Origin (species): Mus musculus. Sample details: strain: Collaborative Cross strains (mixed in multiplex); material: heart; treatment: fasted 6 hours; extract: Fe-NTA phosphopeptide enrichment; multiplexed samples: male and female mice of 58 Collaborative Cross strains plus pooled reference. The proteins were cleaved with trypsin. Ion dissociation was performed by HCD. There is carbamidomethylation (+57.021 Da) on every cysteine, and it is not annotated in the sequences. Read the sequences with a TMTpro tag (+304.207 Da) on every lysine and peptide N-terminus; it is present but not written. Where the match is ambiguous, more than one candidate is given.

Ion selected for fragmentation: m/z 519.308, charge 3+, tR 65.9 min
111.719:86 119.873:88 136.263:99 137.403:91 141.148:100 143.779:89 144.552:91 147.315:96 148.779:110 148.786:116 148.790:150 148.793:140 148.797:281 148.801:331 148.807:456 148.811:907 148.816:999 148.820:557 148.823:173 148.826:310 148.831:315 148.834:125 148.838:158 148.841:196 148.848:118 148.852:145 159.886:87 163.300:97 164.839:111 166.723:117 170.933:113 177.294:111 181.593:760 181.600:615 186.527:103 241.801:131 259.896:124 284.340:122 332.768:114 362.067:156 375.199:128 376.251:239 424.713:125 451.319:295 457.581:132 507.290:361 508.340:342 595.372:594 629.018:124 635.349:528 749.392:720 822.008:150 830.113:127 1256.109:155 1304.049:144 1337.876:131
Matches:
  AMQNVLSGK, 0.99
Monoisotopic mass: 1554.9049 Da
Matched intensity: 23%
Bond coverage: 7 of 8
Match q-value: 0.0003
Protein: NADH dehydrogenase [ubiquinone] 1 alpha subcomplex subunit 2 (Ndufa2, Q9CQ75)
Residues: 90-98
Stretches of unproven order: V5-L6
Assigned peaks:
749.392,b_4
595.372,y_3
635.349,b_3
507.290,b_2
508.340,y_2
451.319,y_1
376.251,b_1